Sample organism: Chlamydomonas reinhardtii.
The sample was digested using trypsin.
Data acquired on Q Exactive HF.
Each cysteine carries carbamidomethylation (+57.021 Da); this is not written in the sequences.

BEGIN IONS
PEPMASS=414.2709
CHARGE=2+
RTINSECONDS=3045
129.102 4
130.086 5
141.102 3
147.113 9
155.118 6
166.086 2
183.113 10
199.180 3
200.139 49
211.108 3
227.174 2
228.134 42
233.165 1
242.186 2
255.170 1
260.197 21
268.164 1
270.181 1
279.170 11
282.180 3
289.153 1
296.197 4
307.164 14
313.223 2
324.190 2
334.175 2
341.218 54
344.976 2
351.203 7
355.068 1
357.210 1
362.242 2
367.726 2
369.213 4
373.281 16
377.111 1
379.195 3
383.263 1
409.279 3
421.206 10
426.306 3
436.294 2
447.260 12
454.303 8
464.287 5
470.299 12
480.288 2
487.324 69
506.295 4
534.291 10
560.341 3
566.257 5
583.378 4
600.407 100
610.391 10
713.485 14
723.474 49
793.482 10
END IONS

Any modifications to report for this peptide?
No, none to report.

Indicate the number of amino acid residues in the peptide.
It has 7 residues.

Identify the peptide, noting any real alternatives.
NLINLLK
Chance of being right: 0.98
Could also be: -

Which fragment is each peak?
ion	m/z
y1	147.113
y2	260.197
y3	373.281
y4	487.324
y5	600.407
y6	713.485
b2	228.134
b3	341.218
y1-18	129.102
y1-17	130.086
y2-18	242.186
y4-17	470.299
y5-17	583.378
b2-17	211.108
b3-17	324.190
a2	200.139
a3	313.223
internal LI-28	199.180
internal LI	227.174
internal LINL	454.303

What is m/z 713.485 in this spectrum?
The peak at m/z 713.485 belongs to y6, i.e. the last 6 residues (LINLLK), charge 1+.

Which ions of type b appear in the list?
b2 and b3.